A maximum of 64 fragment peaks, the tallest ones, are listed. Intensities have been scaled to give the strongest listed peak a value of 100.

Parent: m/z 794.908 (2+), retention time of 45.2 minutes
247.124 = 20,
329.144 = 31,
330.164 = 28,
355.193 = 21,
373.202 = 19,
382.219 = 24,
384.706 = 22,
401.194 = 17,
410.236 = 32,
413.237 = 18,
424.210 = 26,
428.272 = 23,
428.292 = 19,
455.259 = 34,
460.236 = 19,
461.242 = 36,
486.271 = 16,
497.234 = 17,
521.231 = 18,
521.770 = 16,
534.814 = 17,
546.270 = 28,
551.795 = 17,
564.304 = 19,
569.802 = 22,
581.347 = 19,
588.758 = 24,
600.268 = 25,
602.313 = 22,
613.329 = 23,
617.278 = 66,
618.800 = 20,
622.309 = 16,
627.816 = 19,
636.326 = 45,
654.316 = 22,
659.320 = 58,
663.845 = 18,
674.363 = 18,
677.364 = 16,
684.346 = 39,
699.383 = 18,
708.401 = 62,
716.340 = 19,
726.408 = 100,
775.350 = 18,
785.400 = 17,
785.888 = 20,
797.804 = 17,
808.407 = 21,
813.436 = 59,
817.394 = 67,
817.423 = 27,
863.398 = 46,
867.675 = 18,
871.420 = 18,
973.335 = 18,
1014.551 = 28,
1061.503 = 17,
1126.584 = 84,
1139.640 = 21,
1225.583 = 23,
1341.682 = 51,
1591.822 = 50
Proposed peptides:
1. VNQIGTLSETIDAVE [0.80]
Explained peaks: 726.41 = b7, 708.40 = b7-H2O, 813.44 = b8, 863.40 = y8, 455.26 = b4, 330.16 = int. LSE, 546.27 = y5, 613.33 = b6, 785.89 = parent-H2O^2, 247.12 = y2

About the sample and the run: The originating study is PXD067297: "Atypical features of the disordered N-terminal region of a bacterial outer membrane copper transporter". The sample under study is from Caulobacter vibrioides NA1000. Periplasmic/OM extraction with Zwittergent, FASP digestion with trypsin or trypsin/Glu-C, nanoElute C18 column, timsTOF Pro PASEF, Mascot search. Recorded for this sample: strain: NA1000; medium: PYE. Peptides were generated by digestion with trypsin. Acquisition instrument: timsTOF Pro.